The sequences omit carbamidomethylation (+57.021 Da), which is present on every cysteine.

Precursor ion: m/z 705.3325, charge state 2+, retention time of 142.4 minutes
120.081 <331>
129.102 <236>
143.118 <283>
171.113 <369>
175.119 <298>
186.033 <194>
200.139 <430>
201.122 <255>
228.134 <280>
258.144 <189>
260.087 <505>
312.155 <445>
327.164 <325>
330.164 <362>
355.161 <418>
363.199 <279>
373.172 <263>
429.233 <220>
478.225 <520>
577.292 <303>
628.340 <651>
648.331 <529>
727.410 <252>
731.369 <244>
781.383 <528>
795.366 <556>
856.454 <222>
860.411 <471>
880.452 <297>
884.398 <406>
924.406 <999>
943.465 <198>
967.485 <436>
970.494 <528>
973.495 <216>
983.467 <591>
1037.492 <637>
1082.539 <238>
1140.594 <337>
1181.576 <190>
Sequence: GDSLLEM[Oxidation]AVDTSR
Confidence: very high
Formula: C56H96N16O24S
Precursor error: +0.0 ppm
Matched intensity: 47%
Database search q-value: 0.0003
Order taken from the database: G1-S3, T11-S12
Peak assignments: 175.12 is y1, 363.20 is y3, 478.23 is y4, 577.29 is y5, 648.33 is y6, 795.37 is y7, 924.41 is y8, 1037.49 is y9, 260.09 is b3, 373.17 is b4, 731.37 is y7-CH4SO, 860.41 is y8-CH4SO, 973.50 is y9-CH4SO, 355.16 is b4-H2O, 983.47 is b10-CH4SO, 429.23 is int(DSLL)

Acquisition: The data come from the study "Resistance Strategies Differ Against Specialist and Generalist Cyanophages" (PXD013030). Conditions of this sample: organism: Synechococcus; treatment: cyanophage infection. Cleaved with trypsin. Mass spectrometer Q Exactive, fragmentation HCD.